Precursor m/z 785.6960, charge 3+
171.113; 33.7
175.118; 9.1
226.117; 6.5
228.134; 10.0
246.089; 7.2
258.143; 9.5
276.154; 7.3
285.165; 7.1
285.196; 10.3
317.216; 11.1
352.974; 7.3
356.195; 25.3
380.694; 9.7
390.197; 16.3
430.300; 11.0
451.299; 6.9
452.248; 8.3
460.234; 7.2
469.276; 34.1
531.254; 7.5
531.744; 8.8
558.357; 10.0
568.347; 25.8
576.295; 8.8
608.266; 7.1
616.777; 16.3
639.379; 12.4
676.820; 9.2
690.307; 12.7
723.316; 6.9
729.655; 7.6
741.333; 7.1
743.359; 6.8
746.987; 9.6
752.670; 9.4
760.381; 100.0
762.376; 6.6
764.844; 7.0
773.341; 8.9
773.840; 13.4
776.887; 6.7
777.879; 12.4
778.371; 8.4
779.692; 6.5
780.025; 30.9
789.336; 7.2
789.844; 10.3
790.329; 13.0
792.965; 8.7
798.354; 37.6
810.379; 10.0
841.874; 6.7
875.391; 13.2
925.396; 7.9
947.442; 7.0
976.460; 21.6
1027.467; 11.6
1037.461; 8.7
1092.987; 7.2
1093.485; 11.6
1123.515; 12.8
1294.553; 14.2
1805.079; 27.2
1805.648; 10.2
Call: VAMNKEHHNGNFTDPSSVNEK
Reliability: 0.99
Mods: none
Formula: C98H151N31O35S
Theoretical neutral mass: 2354.0710 Da
Precursor error: -2.0 ppm
Matched intensity: 55%
Source protein: Vacuole membrane protein 1 (VMP1, Q96GC9)
Location: 13-33
Stretches of unproven order: N4-E6, G10-N11, T13-D14, P15-S16, S17-V18, E20-K21
Peak annotations:
171.113; 33.7 b2
175.118; 9.1 n/a
226.117; 6.5 n/a
228.134; 10.0 n/a
246.089; 7.2 internal MN
258.143; 9.5 y2-H2O
276.154; 7.3 y2
285.165; 7.1 n/a
285.196; 10.3 n/a
317.216; 11.1 n/a
352.974; 7.3 n/a
356.195; 25.3 n/a
380.694; 9.7 y7²⁺
390.197; 16.3 y3
430.300; 11.0 n/a
451.299; 6.9 n/a
452.248; 8.3 n/a
460.234; 7.2 n/a
469.276; 34.1 n/a
531.254; 7.5 b9²⁺
531.744; 8.8 n/a
558.357; 10.0 n/a
568.347; 25.8 n/a
576.295; 8.8 y5
608.266; 7.1 b11-NH3²⁺
616.777; 16.3 b11²⁺
639.379; 12.4 n/a
676.820; 9.2 n/a
690.307; 12.7 b12²⁺
723.316; 6.9 n/a
729.655; 7.6 n/a
741.333; 7.1 n/a
743.359; 6.8 y7-NH3
746.987; 9.6 n/a
752.670; 9.4 y20³⁺
760.381; 100.0 y7
762.376; 6.6 n/a
764.844; 7.0 y14-NH3²⁺
773.341; 8.9 y14²⁺
773.840; 13.4 y14²⁺ M+1
776.887; 6.7 n/a
777.879; 12.4 n/a
778.371; 8.4 n/a
779.692; 6.5 prec-H2O³⁺
780.025; 30.9 prec-NH3³⁺
789.336; 7.2 b14-H2O²⁺
789.844; 10.3 b14-NH3²⁺
790.329; 13.0 n/a
792.965; 8.7 n/a
798.354; 37.6 b14²⁺
810.379; 10.0 b7
841.874; 6.7 y15²⁺
875.391; 13.2 n/a
925.396; 7.9 b17-NH3²⁺
947.442; 7.0 b8
976.460; 21.6 y9
1027.467; 11.6 y18²⁺
1037.461; 8.7 n/a
1092.987; 7.2 y19²⁺
1093.485; 11.6 y19²⁺ M+1
1123.515; 12.8 y10
1294.553; 14.2 n/a
1805.079; 27.2 n/a
1805.648; 10.2 n/a

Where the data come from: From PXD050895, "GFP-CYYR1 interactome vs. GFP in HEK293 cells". The material is from Homo sapiens. GFP-Trap pull-down from transfected HEK293 lysates, on-bead trypsin/LysC digestion, C18 StageTip desalting; nanoLC (50 cm C18, 91 min gradient) on Q Exactive HF-X, data-dependent top-20 HCD, label-free quantification. Recorded for this sample: strain: HEK293; material: cell lysate; extract: GFP-Trap affinity pull-down. The enzyme used for digestion was trypsin. MS2 spectra: HCD, acquired on Q Exactive HF-X.